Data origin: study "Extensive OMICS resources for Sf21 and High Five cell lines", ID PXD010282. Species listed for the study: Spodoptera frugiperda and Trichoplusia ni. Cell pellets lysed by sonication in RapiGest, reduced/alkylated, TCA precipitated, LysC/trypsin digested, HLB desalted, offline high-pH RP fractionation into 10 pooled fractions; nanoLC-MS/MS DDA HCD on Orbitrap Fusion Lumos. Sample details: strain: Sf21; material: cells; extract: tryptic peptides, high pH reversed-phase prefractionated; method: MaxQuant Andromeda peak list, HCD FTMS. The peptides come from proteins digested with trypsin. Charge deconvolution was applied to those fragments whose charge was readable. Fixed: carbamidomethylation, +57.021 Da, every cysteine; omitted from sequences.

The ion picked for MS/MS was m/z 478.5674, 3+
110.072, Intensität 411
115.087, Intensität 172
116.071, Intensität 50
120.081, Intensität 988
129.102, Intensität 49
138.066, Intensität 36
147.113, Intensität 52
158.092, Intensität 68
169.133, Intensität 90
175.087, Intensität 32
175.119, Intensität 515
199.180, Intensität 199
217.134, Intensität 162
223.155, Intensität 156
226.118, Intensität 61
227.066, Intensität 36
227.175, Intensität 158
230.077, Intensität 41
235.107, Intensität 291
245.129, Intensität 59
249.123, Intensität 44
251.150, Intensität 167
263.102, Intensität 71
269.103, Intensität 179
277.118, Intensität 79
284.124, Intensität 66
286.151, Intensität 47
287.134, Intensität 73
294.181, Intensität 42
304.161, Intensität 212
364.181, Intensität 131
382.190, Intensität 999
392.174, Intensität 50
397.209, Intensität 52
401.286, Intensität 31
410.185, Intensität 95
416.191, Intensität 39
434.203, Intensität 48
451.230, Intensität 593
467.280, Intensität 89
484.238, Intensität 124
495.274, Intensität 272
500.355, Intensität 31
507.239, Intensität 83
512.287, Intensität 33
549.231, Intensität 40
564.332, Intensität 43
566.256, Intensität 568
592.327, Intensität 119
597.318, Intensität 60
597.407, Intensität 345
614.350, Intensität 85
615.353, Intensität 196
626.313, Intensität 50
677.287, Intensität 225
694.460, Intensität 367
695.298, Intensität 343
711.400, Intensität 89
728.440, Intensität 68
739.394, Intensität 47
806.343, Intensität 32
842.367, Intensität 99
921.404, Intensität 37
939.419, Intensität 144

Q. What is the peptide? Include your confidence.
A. LMHIPFEDFER, 99%

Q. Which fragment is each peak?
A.
110.07 imm H
120.08 imm F
158.09 y1-NH3
175.12 y1
217.13 a2
223.16 int HI-CO
226.12 y3(2+)
235.11 int DF-CO
245.13 b2
249.12 int FE-CO
251.15 int HI
263.10 int DF
277.12 int FE
286.15 y2-H2O
287.13 y2-NH3
304.16 y2
364.18 b3-H2O
382.19 b3
434.20 y3-NH3
451.23 y3
467.28 a4
495.27 b4
549.23 y4-NH3
564.33 a5
566.26 y4
592.33 b5
677.29 y5-H2O
695.30 y5
711.40 a6
739.39 b6
842.37 y6
921.40 y7-H2O
939.42 y7